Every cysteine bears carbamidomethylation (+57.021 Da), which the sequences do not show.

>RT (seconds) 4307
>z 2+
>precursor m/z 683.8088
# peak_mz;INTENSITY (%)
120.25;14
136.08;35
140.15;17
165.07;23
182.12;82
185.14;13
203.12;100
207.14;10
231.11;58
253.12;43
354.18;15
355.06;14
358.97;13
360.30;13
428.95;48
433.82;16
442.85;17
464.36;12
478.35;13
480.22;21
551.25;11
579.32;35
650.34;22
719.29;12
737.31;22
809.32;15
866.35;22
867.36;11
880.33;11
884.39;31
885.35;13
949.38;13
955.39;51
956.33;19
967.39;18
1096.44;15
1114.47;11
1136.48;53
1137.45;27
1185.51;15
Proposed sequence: TEPNMHVASFAY (high, 99%)
Modifications: none; Formula: C61H87N15O19S; Monoisotopic mass: 1365.6023 Da; Intensity explained: 53%; Bond coverage: 6 of 11; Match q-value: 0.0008; Observed mass: 1365.603 Da; Termini: one end was not made by the enzyme
Peak assignments: 182.12 y1, 253.12 y2, 1136.48 y10, 231.11 b2, 809.32 b7, 880.33 b8, 967.39 b9, 1114.47 b10, 1185.51 b11, 165.07 y1-17, 949.38 b9-18, 1096.44 b10-18, 203.12 a2, 120.25 imm F, 136.08 imm Y, 1137.45 y10 M+1

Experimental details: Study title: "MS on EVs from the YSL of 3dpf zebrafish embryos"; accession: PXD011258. This one is from Danio rerio. Sample details: material: extracellular vesicles. Digestion protease: trypsin. The mass spectrometer used was LTQ Orbitrap, with HCD as the fragmentation method. Fragment masses are of low resolution, good to about 0.5 m/z.